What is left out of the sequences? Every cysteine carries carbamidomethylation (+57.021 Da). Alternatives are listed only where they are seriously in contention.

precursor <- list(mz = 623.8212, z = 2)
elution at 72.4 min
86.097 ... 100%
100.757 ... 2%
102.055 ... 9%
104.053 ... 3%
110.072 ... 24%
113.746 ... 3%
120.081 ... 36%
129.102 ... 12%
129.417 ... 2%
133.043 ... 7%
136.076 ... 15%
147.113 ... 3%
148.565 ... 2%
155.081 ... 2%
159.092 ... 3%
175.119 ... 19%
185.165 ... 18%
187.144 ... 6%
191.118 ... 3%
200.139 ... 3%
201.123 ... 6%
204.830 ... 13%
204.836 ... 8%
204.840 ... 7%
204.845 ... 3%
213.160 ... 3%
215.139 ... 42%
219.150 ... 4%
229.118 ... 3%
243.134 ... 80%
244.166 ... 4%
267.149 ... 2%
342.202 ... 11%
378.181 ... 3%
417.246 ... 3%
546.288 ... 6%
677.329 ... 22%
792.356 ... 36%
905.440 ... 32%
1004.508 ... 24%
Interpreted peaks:
| m/z | ion |
|---|---|
| 86.097 | imm L/I |
| 102.055 | imm E |
| 104.053 | imm M |
| 175.119 | y1 |
| 185.165 | int(VI-CO) |
| 201.123 | int(EV-CO) |
| 213.160 | int(VI) |
| 215.139 | a2 |
| 229.118 | int(EV) |
| 243.134 | b2 |
| 342.202 | b3 |
| 417.246 | y3 |
| 546.288 | y4 |
| 677.329 | y5 |
| 792.356 | y6 |
| 905.440 | y7 |
| 1004.508 | y8 |
Candidates, best first:
- LEVIDMEIER, confident
Precursor mass error: +0.3 ppm | Share of listed intensity explained: 71% | Bond coverage: 7 of 9 | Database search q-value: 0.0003 | Precursor neutral mass: 1245.628 Da | Residues the ladder does not order: L1-E2, I8-E9

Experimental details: The sample was digested using trypsin. MS instrument: Q Exactive.